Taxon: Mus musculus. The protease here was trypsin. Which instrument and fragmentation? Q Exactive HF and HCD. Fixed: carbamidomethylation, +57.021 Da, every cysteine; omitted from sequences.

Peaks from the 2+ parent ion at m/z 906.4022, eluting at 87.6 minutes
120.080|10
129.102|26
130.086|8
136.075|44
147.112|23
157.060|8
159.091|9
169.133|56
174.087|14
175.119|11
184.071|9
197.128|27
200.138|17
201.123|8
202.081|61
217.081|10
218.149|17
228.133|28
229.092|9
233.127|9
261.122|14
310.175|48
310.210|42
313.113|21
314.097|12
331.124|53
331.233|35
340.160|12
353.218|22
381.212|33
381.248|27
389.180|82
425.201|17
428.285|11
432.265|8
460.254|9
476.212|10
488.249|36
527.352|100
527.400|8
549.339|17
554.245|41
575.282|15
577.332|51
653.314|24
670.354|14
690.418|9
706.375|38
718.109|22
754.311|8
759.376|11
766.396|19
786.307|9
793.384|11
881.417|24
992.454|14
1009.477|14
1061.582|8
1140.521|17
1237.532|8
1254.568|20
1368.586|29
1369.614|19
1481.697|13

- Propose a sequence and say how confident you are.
  NSELNNMQDLVEDYK [99%]

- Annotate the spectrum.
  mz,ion
129.102,y1-H2O
130.086,y1-NH3
136.075,immonium Y
147.112,y1
174.087,a2
184.071,b2-H2O
202.081,b2
310.175,y2
313.113,b3-H2O
314.097,b3-NH3
331.124,b3
425.201,y3
554.245,y4
653.314,y5
766.396,y6
786.307,b7-NH3
881.417,y7
992.454,y8-NH3
1009.477,y8
1140.521,y9
1237.532,y10-NH3
1254.568,y10
1369.614,b12-H2O
1481.697,y12

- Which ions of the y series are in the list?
  y1, y2, y3, y4, y5, y6, y7, y8, y9, y10 and y12.

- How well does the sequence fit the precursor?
  Referenced to the computed m/z of 906.4094, the error is -8.0 ppm.

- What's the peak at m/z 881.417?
  m/z: 881.417 | Ion: y7 | Description: the last 7 residues (DLVEDYK), charge 1+

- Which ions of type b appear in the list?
  b2 and b3.